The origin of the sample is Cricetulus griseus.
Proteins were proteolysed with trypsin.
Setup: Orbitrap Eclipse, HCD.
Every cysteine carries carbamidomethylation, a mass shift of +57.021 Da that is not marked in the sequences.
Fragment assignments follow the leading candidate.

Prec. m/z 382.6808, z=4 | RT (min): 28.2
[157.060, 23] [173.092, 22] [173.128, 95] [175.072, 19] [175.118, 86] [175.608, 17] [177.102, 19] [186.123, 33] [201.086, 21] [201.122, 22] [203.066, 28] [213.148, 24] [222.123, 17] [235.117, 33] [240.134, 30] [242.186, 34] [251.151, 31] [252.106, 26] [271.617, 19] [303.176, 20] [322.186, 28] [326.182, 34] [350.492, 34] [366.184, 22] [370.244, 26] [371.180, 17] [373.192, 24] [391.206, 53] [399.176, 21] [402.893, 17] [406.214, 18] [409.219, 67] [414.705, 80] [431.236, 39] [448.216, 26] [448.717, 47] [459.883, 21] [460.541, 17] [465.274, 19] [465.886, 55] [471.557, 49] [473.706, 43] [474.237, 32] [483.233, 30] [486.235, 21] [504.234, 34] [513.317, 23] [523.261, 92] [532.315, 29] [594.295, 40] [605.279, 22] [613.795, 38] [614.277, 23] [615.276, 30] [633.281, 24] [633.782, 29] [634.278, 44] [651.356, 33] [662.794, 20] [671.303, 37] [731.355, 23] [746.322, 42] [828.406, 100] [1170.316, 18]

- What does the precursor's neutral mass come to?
  1526.694 Da, calculated as (m/z − 1.00728) × 4.

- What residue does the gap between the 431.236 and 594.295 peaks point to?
  Taking the difference yields 163.059, in agreement with tyrosine (Y), residue mass 163.063.

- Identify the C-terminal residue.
  Arginine (R).

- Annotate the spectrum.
  y(7) 828.41
y(1) 175.12
y(7)++ 414.71
y(5) 594.30
y(4) 431.24
y(10)++ 613.80
y(11)++ 671.30
y(8)++ 483.23
y(6) 731.36
y(6)++ 366.18
y(10)-NH3++ 605.28
b(7)++ 399.18
y(3) 303.18
y(11)-NH3++ 662.79

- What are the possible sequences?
  VSDFNHPHYQAGR
Posterior probability: 99%
Other possibilities: none found